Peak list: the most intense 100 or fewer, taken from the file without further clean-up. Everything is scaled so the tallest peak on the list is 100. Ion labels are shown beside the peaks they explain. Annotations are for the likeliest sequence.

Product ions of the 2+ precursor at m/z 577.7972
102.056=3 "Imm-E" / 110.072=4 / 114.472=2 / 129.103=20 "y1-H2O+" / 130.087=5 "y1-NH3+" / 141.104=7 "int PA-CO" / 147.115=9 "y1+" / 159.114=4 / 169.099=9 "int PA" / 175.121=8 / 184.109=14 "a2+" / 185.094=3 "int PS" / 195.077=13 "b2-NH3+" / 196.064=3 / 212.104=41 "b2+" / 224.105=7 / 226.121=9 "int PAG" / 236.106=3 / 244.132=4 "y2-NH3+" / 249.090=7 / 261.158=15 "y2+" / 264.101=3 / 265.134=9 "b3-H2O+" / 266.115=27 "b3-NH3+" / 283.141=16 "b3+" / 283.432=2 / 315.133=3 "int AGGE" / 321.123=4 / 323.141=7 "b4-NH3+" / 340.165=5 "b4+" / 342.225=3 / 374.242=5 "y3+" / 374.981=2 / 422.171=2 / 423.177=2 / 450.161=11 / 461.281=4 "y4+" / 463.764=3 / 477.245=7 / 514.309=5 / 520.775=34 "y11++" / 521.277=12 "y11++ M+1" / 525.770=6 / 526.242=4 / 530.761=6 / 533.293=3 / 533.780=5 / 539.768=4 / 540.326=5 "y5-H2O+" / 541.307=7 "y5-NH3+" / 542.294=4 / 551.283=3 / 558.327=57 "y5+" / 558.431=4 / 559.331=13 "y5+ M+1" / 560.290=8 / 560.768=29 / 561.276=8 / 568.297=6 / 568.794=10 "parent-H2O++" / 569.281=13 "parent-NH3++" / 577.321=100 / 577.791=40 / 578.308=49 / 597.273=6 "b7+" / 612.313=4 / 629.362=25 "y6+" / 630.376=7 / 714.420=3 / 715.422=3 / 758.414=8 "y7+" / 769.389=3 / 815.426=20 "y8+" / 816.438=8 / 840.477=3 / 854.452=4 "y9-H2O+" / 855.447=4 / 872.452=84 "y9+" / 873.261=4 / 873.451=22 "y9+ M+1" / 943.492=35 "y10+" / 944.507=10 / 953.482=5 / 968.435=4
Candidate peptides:
- NPAGGEAPSLNK [99%]
Modified residues: none | Elemental formula: C48H79N15O18 | Precursor mass error: +6.1 ppm | Explained intensity: 58% | Protein match: Elongator protein 3/MiaB/NifB (DEACI_0319, A0A8S0WDY6) | Protein positions: 555-566 | Taxon: Acididesulfobacillus acetoxydans | Observed mass: 1153.580 Da | Order taken from the database: none

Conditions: The sample was obtained from Acididesulfobacillus acetoxydans. Sample conditions: strain: DSM 29876; material: cells; medium: anoxic basal medium with glycerol and yeast extract; time: mid-exponential phase; treatment: nitrate as electron acceptor (20 mM nitrate). Cleavage enzyme: trypsin. Data were collected with HCD fragmentation on Orbitrap Exploris 480.